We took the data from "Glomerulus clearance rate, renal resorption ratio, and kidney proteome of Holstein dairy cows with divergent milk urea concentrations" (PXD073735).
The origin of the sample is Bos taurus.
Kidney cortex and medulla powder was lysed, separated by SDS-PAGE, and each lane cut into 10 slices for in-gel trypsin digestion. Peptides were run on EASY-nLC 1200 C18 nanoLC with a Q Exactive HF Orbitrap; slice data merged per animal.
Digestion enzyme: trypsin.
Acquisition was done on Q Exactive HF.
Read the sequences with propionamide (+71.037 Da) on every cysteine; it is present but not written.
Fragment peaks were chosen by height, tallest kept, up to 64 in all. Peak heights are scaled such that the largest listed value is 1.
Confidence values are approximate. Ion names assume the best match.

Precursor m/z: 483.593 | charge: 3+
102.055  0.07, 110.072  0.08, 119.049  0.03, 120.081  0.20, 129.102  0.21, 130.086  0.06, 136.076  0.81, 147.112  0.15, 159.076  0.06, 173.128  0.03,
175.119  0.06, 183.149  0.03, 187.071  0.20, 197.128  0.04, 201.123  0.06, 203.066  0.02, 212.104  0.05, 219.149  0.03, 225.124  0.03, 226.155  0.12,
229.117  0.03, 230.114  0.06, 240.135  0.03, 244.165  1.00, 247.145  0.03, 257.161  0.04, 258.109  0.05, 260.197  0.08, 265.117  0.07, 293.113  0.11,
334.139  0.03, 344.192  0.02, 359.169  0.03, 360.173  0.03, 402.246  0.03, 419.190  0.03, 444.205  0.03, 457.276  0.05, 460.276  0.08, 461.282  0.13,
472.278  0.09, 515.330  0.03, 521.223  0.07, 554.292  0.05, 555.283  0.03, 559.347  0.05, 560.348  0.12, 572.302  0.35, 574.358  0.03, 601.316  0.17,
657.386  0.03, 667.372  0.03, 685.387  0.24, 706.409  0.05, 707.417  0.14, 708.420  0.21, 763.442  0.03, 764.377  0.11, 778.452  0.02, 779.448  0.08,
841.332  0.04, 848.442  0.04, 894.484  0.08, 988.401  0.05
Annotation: 102.06 [imm E]; 120.08 [b2-H2O^2+]; 129.10 [y1-H2O]; 130.09 [y1-NH3]; 136.08 [imm Y]; 147.11 [y1]; 173.13 [int. SL-CO]; 201.12 [int. SL]; 226.16 [y2-H2O]; 229.12 [int. LD]; 240.14 [b2-NH3]; 244.17 [y2]; 257.16 [b2]; 265.12 [int. YE-CO]; 293.11 [int. YE]; 344.19 [b3]; 444.21 [int. QSLD]; 457.28 [b4]; 472.28 [y4]; 521.22 [int. DIYE]; 554.29 [b5-H2O]; 572.30 [b5]; 601.32 [y5]; 667.37 [b6-H2O]; 685.39 [b6]; 764.38 [y6]; 848.44 [b7]
Top candidate: KQSLDIYELDPK
ID confidence: firm
Other contenders: none
Modifications: none | Chemical formula: C65H105N15O22 | Species: Bos taurus | Order not shown by the fragments: K1-Q2, L9-D10